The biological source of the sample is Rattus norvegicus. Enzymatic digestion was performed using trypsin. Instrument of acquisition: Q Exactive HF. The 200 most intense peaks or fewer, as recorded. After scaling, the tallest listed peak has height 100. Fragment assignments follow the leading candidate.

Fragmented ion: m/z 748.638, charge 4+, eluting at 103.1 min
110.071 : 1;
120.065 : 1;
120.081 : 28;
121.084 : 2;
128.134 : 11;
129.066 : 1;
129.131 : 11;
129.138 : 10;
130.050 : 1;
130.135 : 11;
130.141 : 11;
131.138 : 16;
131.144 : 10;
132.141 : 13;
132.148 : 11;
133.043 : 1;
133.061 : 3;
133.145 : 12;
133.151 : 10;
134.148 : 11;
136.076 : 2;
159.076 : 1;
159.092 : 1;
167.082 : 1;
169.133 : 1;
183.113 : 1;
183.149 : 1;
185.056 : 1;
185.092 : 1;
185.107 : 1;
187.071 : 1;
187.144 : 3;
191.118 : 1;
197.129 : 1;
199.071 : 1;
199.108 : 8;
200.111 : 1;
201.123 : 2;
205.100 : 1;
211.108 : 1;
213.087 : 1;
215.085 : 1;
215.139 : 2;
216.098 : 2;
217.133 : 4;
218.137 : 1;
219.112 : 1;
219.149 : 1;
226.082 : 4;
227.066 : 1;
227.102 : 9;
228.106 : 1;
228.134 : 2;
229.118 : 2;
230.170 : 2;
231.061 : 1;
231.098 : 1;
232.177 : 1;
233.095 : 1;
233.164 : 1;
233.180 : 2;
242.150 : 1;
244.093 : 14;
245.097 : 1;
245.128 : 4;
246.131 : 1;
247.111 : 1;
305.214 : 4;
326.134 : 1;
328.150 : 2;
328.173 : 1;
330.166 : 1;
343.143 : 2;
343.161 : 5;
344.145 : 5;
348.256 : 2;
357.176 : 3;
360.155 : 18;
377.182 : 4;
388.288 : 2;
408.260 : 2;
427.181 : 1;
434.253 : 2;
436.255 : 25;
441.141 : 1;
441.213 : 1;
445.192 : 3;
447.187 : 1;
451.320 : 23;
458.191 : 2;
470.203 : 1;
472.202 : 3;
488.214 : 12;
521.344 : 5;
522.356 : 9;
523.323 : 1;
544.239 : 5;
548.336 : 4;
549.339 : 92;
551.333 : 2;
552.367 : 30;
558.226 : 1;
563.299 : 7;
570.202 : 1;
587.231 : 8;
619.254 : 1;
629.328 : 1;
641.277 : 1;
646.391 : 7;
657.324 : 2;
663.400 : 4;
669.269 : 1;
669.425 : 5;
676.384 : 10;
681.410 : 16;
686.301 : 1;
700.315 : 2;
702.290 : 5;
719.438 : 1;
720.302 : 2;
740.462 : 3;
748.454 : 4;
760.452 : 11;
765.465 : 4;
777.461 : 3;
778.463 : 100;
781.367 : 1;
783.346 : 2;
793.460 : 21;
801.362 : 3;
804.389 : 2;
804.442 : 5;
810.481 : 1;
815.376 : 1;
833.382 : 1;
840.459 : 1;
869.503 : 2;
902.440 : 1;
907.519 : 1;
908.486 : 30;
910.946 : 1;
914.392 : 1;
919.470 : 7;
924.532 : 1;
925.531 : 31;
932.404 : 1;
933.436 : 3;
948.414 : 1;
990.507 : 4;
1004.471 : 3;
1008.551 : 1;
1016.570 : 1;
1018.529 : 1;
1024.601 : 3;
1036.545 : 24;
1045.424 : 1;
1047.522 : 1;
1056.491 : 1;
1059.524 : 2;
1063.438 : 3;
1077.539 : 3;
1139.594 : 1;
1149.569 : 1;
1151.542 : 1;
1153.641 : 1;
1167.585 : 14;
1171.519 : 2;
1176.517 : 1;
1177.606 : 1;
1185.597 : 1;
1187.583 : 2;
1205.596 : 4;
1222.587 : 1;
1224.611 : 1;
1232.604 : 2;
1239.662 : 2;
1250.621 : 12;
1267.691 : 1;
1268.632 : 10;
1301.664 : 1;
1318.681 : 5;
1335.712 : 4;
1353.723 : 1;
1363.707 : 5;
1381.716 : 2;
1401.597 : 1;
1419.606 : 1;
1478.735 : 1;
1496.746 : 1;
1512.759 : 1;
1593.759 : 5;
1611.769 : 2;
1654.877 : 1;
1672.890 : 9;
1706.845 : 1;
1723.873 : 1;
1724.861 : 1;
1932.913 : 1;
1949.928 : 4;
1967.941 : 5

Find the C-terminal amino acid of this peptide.
The residue is lysine (K).

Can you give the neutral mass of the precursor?
Result 2990.523 Da; calc: (m/z − 1.00728) × 4.

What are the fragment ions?
120.081: Imm-F
121.084: Imm-F iso1
128.134: reporter
129.131: reporter
129.138: reporter
130.135: reporter
130.141: reporter
131.138: reporter
131.144: reporter
132.141: reporter
132.148: reporter
133.145: reporter
133.151: reporter
134.148: reporter
187.144: internal TI-CO
197.129: internal TI-H2O
199.108: internal PE-CO
200.111: internal PE-CO iso1
201.123: internal ID-CO
205.100: internal MT-CO
213.087: internal ET-H2O
215.085: internal MT-H2O
215.139: internal TI
216.098: internal DQ-CO
217.133: internal PF-CO
218.137: internal PF-CO iso1
227.102: internal PE
228.106: internal PE iso1
228.134: internal LN
229.118: internal ID
231.061: internal DD
231.098: internal ET
233.095: internal MT
244.093: internal DQ
245.097: internal DQ iso1
245.128: internal PF
246.131: internal PF iso1
305.214: cleaved tag
328.150: internal PET
330.166: internal TID
343.161: internal DLN
344.145: internal IDD
357.176: internal LNE
360.155: internal PFD
408.260: a1
436.255: b1
445.192: internal TIDD
451.320: y1
458.191: internal DDLN
472.202: internal DLNE
488.214: internal PFDQ
521.344: a2
549.339: b2
552.367: y2
619.254: internal PFDQM
646.391: b3
663.400: y3-H2O
681.410: y3
720.302: internal PFDQMT
760.452: y4-H2O
765.465: a4
778.463: y4
793.460: b4
907.519: y5-H2O
908.486: b5
925.531: y5
1008.551: a6
1018.529: b6-H2O
1024.601: y6
1036.545: b6
1139.594: a7
1149.569: b7-H2O
1153.641: y7
1167.585: b7
1250.621: b8-H2O
1267.691: y8
1268.632: b8
1353.723: a9
1363.707: b9-H2O
1381.716: b9
1478.735: b10-H2O
1496.746: b10
1593.759: b11-H2O
1611.769: b11
1706.845: b12-H2O
1949.928: b14-H2O
1967.941: b14

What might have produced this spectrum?
* (tmtpro)-MIPFDQMTIDDLNEVFPETK(tmtpro) (99%)

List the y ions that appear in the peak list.
y1, y2, y3, y4, y5, y6, y7 and y8.

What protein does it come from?
ATP synthase peripheral stalk subunit d, mitochondrial (Atp5pd, P31399), residues 125 to 144.